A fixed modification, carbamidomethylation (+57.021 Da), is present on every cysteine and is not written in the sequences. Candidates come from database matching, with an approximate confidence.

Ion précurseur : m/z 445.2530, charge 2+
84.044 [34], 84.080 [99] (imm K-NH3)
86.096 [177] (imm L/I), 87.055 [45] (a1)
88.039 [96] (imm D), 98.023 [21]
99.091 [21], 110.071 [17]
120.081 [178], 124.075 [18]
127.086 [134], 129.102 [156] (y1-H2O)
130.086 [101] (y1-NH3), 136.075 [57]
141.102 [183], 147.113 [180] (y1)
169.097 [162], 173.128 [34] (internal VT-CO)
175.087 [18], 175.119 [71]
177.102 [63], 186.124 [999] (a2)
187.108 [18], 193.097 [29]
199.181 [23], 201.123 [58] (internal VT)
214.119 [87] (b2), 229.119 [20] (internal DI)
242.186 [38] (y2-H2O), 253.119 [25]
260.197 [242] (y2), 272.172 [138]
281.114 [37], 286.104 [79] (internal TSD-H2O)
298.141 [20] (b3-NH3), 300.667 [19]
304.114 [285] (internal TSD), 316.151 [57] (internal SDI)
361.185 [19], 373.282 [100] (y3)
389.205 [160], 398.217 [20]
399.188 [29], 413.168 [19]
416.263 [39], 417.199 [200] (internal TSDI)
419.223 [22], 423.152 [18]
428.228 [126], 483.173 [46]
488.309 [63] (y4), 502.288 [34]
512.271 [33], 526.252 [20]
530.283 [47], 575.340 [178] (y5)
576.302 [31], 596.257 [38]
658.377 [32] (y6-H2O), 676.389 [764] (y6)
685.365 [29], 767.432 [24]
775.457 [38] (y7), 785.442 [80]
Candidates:
#1 NVTSDILK	99%
PTMs: none
Error: -0.2 ppm
Cleavages seen: 7 of 7
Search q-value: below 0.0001
Protein: Small ribosomal subunit protein cS22 (KIW84_055717, A0A9D4WWD3)
Species: Pisum sativum
Neutral mass: 888.491 Da
Residues whose order the peaks leave open: none

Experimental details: Derived from Lathyrus oleraceus. Sample details: material: chloroplast membrane fraction; extract: sucrose gradient membrane fraction, in-gel tryptic digest. The enzyme used for digestion was trypsin. Mass spectrometer used: Orbitrap Eclipse.